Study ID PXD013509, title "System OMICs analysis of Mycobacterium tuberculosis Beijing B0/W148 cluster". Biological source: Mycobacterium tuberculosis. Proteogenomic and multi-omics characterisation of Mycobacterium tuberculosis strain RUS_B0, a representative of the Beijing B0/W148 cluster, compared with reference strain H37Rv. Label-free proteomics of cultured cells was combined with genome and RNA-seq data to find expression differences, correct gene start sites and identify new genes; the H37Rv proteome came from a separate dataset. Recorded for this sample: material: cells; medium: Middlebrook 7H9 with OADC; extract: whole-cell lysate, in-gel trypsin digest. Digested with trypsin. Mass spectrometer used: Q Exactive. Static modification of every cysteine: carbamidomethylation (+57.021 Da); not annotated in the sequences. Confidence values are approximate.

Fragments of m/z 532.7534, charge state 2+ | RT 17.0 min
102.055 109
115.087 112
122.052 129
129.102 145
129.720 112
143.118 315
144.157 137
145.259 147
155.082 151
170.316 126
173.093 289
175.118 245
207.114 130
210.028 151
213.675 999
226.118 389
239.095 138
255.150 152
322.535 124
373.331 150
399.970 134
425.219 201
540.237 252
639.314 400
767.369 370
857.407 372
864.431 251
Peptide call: AEPQVDYSR (0.99)
Formula: C45H69N13O17; Theoretical neutral mass: 1063.4934 Da; Protein: Serine protease Hip1 (hip1, P9WHR3); Residues: 164-172; Organism: Mycobacterium tuberculosis
Marked peaks:
102.055,Imm-E
173.093,a2
175.118,y1
425.219,y3
540.237,y4
639.314,y5
767.369,y6
864.431,y7